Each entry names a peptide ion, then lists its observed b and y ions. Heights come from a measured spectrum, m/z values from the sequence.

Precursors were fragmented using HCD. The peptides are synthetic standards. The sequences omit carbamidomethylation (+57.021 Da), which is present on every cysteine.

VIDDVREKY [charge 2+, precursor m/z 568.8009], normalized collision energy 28
182.081 : 7 = y1
213.160 : 23 = b2
310.176 : 3 = y2
328.187 : 6 = b3
347.698 : 1 = y5²⁺
405.211 : 3 = y6²⁺
439.219 : 1 = y3
443.214 : 4 = b4
462.725 : 10 = y7²⁺
478.264 : 5 = b8²⁺
519.267 : 25 = y8²⁺
542.282 : 1 = b5
595.320 : 5 = y4
694.388 : 21 = y5
698.383 : 1 = b6
809.415 : 12 = y6
827.426 : 4 = b7
924.442 : 100 = y7
955.521 : 5 = b8
1037.526 : 14 = y8

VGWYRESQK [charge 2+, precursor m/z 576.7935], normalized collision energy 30
147.113 : 44 = y1
157.097 : 13 = b2
343.176 : 8 = b3
362.203 : 11 = y3
491.246 : 2 = y4
498.749 : 51 = y7²⁺
527.259 : 100 = y8²⁺
647.347 : 11 = y5
662.341 : 3 = b5
791.383 : 14 = b6
810.410 : 47 = y6
878.416 : 22 = b7
996.490 : 19 = y7
1006.474 : 54 = b8
1053.511 : 45 = y8

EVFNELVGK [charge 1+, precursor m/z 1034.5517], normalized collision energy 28
204.134 : 11 = y2
229.118 : 8 = b2
303.203 : 28 = y3
376.187 : 6 = b3
416.287 : 43 = y4
490.230 : 21 = b4
545.329 : 20 = y5
619.272 : 100 = b5
659.372 : 22 = y6
732.356 : 87 = b6
806.441 : 32 = y7
831.425 : 34 = b7
888.446 : 7 = b8
905.509 : 5 = y8

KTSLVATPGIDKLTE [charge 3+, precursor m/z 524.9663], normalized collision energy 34
148.060 : 26 = y1
159.095 : 1 = b3²⁺
230.150 : 2 = b2
249.108 : 15 = y2
265.171 : 1 = b5²⁺
300.689 : 2 = b6²⁺
303.161 : 2 = y5²⁺
317.182 : 1 = b3
351.213 : 3 = b7²⁺
359.703 : 1 = y6²⁺
362.192 : 1 = y3
388.213 : 1 = y7²⁺
430.266 : 9 = b4
436.740 : 100 = y8²⁺
487.264 : 4 = y9²⁺
490.287 : 6 = y4
529.334 : 20 = b5
600.372 : 34 = b6
605.314 : 13 = y5
606.353 : 9 = b12²⁺
701.419 : 15 = b7
718.398 : 6 = y6
775.420 : 17 = y7
855.493 : 3 = b9
872.472 : 24 = y8
1083.604 : 1 = b11

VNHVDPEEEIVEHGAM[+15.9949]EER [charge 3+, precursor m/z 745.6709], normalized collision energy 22
214.119 : 12 = b2
304.162 : 14 = y2
351.178 : 57 = b3
450.246 : 39 = b4
565.273 : 28 = b5
708.298 : 21 = y6
764.357 : 11 = b13²⁺
835.870 : 91 = y14²⁺
845.357 : 15 = y7
893.383 : 100 = y15²⁺
942.918 : 96 = y16²⁺
966.426 : 18 = b17²⁺
1011.447 : 33 = y17²⁺
1049.453 : 14 = b9
1073.468 : 12 = y9

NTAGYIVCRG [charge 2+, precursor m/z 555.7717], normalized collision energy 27
216.098 : 48 = b2
232.140 : 4 = y2
287.135 : 8 = b3
344.156 : 7 = b4
392.171 : 12 = y3
448.226 : 1 = y8²⁺
491.239 : 35 = y4
507.220 : 5 = b5
604.324 : 46 = y5
620.304 : 3 = b6
767.387 : 24 = y6
824.408 : 100 = y7
895.445 : 88 = y8

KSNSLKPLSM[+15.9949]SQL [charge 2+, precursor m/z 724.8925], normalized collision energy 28
132.102 : 2 = y1
216.134 : 14 = b2
260.160 : 14 = y2
330.177 : 9 = b3
347.193 : 14 = y3
417.209 : 5 = b4
494.228 : 5 = y4
530.293 : 39 = b5
551.800 : 8 = b10²⁺
581.260 : 9 = y5
595.316 : 42 = b11²⁺
658.388 : 100 = b6
659.345 : 67 = b12²⁺
660.845 : 2 = y12²⁺
755.441 : 3 = b7
791.397 : 81 = y7
868.525 : 24 = b8
919.492 : 17 = y8
955.557 : 11 = b9
1032.576 : 4 = y9
1102.593 : 12 = b10
1119.608 : 17 = y10
1189.625 : 10 = b11
1233.651 : 9 = y11
1320.683 : 17 = y12